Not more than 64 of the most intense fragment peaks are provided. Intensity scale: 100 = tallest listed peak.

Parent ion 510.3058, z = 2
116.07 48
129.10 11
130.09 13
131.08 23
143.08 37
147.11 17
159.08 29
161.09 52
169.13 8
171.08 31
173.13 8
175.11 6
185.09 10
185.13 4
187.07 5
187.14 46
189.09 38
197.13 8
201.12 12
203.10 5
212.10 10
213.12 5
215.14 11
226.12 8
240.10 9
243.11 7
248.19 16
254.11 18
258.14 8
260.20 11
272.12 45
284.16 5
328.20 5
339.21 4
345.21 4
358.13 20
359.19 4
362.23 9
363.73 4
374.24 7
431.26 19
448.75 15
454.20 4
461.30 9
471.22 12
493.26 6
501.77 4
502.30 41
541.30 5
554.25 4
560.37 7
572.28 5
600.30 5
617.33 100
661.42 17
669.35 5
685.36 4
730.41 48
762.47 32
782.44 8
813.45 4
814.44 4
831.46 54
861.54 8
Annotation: y2 at 248.19; y3 at 362.23; y4 at 461.30; y5 at 560.37; y6 at 661.42; y7 at 762.47; y8 at 861.54; b2 at 159.08; b3 at 258.14; b4 at 359.19; y3-NH3 at 345.21; b6-H2O at 541.30; a2 at 131.08
Match: SAVTTVVNPK(+4.03)
Estimated confidence: 0.99
Next best: n/a
Modified residues: a SILAC label on K10 | Chemical formula: C44H74[2H]4N12O15 | Precursor mass error: +1.0 ppm | Share of listed intensity explained: 16% | Cleavages seen: 7 of 9 | Protein match: Integrin beta-1 (ITGB1, P05556) | Location: 785-794 | Organism: Homo sapiens | Neutral mass: 1018.597 Da | Order not shown by the fragments: S1-A2, P9-K10

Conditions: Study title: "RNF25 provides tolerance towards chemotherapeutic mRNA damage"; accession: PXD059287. Sampled organism(s): Homo sapiens. Experimental condition: strain: HAP1; material: cells; dose: 5 µM; time: 4 hours; extract: diGly (ubiquitin remnant) peptide enrichment. Proteolytic enzyme: trypsin. Fragment spectra were generated by HCD and measured on Q Exactive Plus.